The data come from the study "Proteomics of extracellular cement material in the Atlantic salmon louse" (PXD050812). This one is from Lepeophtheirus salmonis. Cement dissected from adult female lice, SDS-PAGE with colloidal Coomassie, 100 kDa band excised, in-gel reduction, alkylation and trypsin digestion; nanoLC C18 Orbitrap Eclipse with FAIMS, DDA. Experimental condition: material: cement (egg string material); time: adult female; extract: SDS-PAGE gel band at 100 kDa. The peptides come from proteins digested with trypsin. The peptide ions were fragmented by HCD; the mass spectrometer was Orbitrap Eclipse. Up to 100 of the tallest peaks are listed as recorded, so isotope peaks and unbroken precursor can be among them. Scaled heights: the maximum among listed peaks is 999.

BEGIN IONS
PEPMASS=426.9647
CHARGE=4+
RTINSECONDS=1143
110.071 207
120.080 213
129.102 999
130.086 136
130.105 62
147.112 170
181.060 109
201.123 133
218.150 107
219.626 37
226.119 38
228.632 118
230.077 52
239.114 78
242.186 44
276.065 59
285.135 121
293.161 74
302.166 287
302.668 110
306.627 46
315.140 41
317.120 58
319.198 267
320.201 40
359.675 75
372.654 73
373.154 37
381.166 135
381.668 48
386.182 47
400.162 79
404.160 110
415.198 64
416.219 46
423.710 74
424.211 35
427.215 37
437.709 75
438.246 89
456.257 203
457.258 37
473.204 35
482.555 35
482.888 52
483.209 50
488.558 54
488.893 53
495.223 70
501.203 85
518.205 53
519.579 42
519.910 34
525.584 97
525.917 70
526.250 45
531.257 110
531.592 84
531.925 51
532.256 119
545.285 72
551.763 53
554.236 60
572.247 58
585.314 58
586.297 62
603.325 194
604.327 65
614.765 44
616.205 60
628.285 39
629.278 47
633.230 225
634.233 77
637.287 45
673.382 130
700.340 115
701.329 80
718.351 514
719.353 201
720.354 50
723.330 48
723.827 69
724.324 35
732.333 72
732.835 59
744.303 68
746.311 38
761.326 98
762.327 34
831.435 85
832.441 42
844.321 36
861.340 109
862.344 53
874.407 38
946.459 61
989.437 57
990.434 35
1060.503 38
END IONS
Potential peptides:
  IKC[Carbamidomethyl]DKNDIDFHTAK | 0.99
Molecular formula: C73H117N21O24S; Calculated monoisotopic mass: 1703.8301 Da; Explained intensity: 70%; Precursor neutral mass: 1703.830 Da
Peak assignments: 110.071 immonium H, 120.080 immonium F, 129.102 y1-H2O, 130.086 y1-NH3, 130.105 y1-H2O iso1, 147.112 y1, 201.123 y2-NH3, 218.150 y2, 219.626 y4-H2O++, 228.632 y4++, 230.077 int. ND, 239.114 int. HT, 242.186 b2, 276.065 int. C[Carbamidomethyl]D, 285.135 int. FH, 293.161 y5-H2O++, 302.166 y5++, 302.668 y5++ iso1, 319.198 y3, 320.201 y3 iso1, 359.675 y6++, 386.182 int. FHT, 400.162 int. DFH, 404.160 int. KC[Carbamidomethyl]D, 416.219 y7++, 437.709 b7++, 438.246 y4-H2O, 456.257 y4, 457.258 y4 iso1, 488.558 y12+++, 488.893 y12+++ iso1, 518.205 int. C[Carbamidomethyl]DKN, 531.257 y13+++, 531.592 y13+++ iso1, 531.925 y13+++ iso2, 532.256 int. KC[Carbamidomethyl]DK, 551.763 b9++, 585.314 y5-H2O, 586.297 y5-NH3, 603.325 y5, 604.327 y5 iso1, 700.340 y6-H2O, 701.329 y6-NH3, 718.351 y6, 719.353 y6 iso1, 720.354 y6 iso2, 723.330 y12-H2O++, 723.827 y12-NH3++, 724.324 y12-NH3++ iso1, 732.333 y12++, 732.835 y12++ iso1, 831.435 y7, 832.441 y7 iso1, 874.407 b7, 946.459 y8, 1060.503 y9